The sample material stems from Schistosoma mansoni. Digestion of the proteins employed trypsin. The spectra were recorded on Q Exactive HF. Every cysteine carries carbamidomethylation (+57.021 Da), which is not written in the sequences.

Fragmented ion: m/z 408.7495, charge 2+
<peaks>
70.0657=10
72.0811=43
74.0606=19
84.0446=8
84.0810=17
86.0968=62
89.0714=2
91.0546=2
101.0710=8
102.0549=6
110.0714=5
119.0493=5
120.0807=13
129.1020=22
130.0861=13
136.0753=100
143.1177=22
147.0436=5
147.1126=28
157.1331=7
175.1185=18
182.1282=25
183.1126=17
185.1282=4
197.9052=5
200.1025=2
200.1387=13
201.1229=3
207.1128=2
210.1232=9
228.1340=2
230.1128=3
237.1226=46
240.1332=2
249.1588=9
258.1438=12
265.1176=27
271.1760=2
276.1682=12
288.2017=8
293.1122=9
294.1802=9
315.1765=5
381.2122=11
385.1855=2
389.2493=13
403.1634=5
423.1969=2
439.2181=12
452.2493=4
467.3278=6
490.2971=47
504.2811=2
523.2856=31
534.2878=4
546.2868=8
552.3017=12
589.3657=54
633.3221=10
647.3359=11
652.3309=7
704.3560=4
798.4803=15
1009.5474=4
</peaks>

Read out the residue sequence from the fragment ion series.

The precursor at m/z 408.7495 with charge 2+ has a neutral mass of 815.484 Da.

y series, read from the C-terminus, beginning at water plus a proton (19.018):
y1 175.1185: +156.1007 = R
y2 288.2017: +113.0832 = L/I
y3 389.2493: +101.0476 = T
y4 490.2971: +101.0478 = T
y5 589.3657: +99.0686 = V
Last y -> MH+ (whole peptide): 227.13 = a gap, perhaps A + R, or L/I + N, or Q + V

What the steps support is [227.13 Da]VTTLR; they leave the rest open. Leu and Ile weigh the same, so both are written L.

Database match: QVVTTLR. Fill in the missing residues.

- QV: calculated 227.127, observed 227.13
Calculated mass 815.487 Da; observed 815.484 Da.

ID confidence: confident
Peak assignments: Imm-V at 72.08, Imm-T at 74.06, Imm-Q-NH3 at 84.04, Imm-L/I at 86.10, a(1) at 101.07, y(1) at 175.12, a(2) at 200.14, b(2)-H2O at 210.12, b(2) at 228.13, y(2)-NH3 at 271.18, y(2) at 288.20, y(3) at 389.25, y(4) at 490.30, y(5) at 589.37
Looks chimeric with: YEAASFK (2+, m/z 408.20): y(1) at 147.11, b(2) at 293.11, y(2) at 294.18, y(3) at 381.21, y(4) at 452.25, y(5) at 523.29, y(6) at 652.33